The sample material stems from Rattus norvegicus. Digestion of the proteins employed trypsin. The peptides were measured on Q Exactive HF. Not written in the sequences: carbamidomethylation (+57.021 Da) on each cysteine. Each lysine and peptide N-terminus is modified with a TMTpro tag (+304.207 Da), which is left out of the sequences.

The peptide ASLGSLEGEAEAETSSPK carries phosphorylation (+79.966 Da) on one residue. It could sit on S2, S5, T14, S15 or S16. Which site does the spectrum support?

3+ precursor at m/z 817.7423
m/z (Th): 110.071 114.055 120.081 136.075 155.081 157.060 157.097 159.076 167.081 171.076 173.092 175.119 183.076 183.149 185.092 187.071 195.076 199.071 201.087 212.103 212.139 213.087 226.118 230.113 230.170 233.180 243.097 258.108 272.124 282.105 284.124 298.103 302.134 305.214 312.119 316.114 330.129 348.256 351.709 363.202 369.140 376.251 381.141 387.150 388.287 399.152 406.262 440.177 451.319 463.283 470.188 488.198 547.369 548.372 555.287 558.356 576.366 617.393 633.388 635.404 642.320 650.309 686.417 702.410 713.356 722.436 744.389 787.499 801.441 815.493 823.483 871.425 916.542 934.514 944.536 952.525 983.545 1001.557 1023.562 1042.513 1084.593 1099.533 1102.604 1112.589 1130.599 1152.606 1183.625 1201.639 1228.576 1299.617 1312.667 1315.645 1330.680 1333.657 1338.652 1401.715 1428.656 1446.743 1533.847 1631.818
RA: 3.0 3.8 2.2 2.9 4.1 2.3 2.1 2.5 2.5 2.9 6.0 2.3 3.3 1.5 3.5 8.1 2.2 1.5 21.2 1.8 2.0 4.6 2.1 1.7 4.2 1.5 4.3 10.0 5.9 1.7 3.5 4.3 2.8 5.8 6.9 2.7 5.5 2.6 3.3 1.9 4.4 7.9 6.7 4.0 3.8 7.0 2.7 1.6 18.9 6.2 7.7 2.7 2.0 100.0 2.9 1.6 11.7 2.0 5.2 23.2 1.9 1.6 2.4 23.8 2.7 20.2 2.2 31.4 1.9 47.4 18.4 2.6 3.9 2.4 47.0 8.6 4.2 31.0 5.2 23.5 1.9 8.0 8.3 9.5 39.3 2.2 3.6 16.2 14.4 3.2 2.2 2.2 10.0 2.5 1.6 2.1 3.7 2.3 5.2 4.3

With the modification at S5, the peptide reads ASLGS[Phospho]LEGEAEAETSSPK. The signal assigned to b2 at 463.283, b3 at 576.366 and b4 at 633.388 is compatible with S5 and not with S2. Ion(s) y5 at 823.483, b7 at 1042.513 and b9 at 1228.576: match for S5, no match for T14. Take y4 at 722.436, y5 at 823.483 and b7 at 1042.513: this evidence fits S5 and not S15.

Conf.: very strong, 99%
Marked peaks:
157.10	internal-SP-CO
159.08	internal-EG-CO
167.08	internal-SP-H2O
173.09	internal-EA-CO
183.08	internal-EA-H2O
185.09	internal-SP
187.07	internal-EG
201.09	internal-EA
258.11	internal-GEA
272.12	internal-AEA
284.12	internal-AET-H2O
298.10	internal-EGE-H2O
302.13	internal-AET
305.21	cleaved tag
312.12	internal-EAE-H2O
316.11	internal-EGE
330.13	internal-EAE
348.26	a1
376.25	b1
387.15	internal-EGEA
451.32	y1
463.28	b2
548.37	y2
558.36	b3-H2O
576.37	b3
617.39	y3-H2O
633.39	b4
635.40	y3
702.41	b5-H3PO4
722.44	y4
815.49	b6-H3PO4
823.48	y5
934.51	y6-H2O
944.54	b7-H3PO4
952.53	y6
1001.56	b8-H3PO4
1023.56	y7
1042.51	b7
1099.53	b8
1130.60	b9-H3PO4
1152.61	y8
1201.64	b10-H3PO4
1228.58	b9
1299.62	b10
1330.68	b11-H3PO4
1401.72	b12-H3PO4
1428.66	b11
1631.82	b14-H3PO4